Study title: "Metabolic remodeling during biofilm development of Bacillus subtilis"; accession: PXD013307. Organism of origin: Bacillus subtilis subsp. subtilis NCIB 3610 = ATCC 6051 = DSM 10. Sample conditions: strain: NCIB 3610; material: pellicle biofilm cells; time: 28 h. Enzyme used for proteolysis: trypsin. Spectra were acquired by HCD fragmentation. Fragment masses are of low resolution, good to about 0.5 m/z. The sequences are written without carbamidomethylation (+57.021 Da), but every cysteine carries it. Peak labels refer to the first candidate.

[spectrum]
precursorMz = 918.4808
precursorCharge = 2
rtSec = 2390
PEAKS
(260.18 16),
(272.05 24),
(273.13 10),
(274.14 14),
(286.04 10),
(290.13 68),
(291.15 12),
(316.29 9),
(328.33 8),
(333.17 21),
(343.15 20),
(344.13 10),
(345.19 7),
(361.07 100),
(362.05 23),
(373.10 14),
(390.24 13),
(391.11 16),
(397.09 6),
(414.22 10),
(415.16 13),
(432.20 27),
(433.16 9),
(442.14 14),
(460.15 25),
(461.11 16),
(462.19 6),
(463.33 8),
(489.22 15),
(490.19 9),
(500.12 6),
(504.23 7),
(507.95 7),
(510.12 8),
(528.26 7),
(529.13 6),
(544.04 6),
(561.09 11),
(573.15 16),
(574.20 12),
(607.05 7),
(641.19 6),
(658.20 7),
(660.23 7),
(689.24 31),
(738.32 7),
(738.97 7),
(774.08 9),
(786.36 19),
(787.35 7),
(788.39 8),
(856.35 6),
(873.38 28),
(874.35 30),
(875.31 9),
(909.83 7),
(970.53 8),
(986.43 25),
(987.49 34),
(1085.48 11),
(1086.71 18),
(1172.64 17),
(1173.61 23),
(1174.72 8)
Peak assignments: y2 +LK 260.18, y5 +PSE 573.15, y7 +GR 786.36, y8 +S 873.38, y9 +I 986.43, y10 +V 1085.48, y11 +S 1172.64, y13^2 +FG 689.24, y14^2 +V 738.32, y15^2 +A 774.08, b3 +SSD 290.13, b4 +A 361.07, b5 +V 460.15, y8-NH3 856.35, b3-H2O 272.05, b4-H2O 343.15, b5-H2O 442.14, a4 333.17, a5 432.20, b4 M+1 362.05, y7 M+1 787.35
Proposed peptides:
#1 SSDAVFGSVISGRPSELK, firm, 99%
Modifications: none
Formula: C79H130N22O28
Explained intensity: 53%
Organism: Bacillus subtilis
Precursor neutral mass: 1834.947 Da
Order not shown by the fragments: S1-D3, F6-G7, G12-R13, P14-E16, L17-K18